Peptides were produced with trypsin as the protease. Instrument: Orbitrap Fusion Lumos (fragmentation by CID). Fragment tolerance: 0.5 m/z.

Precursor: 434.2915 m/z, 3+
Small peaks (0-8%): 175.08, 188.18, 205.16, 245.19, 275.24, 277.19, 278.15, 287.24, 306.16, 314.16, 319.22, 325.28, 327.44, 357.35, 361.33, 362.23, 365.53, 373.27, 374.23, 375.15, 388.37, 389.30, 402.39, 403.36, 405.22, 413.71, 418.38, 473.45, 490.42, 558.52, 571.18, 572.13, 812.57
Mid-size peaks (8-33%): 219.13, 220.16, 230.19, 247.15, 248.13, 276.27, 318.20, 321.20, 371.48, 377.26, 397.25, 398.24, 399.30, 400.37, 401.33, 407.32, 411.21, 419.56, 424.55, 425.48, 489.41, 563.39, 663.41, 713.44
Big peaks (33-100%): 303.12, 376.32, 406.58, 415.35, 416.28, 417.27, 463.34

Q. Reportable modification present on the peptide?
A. Yes, as follows: a TMT 6/10/11-plex tag on the N-terminus and a TMT 6/10/11-plex tag on K8.

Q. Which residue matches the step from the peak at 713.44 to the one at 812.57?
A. The spacing of 99.13 matches valine (V), whose residue mass is 99.07.

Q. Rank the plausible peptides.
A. (tmt)-DAILAVLK(tmt), probability 90%

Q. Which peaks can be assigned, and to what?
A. 376.32 [y1]; 489.41 [y2]; 416.28 [b2]; 713.44 [b5]; 357.35 [b5++]; 812.57 [b6]; 406.58 [b6++]; 463.34 [b7++]; 388.37 [a2]; 377.26 [y1 isotope]; 417.27 [b2 isotope]; 490.42 [y2 isotope]

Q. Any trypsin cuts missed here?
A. No missed sites.

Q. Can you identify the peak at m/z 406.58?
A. The peak at m/z 406.58 is assigned to b6++, which represents the first 6 residues (DAILAV), charge 2+.

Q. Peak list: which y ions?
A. y1 and y2.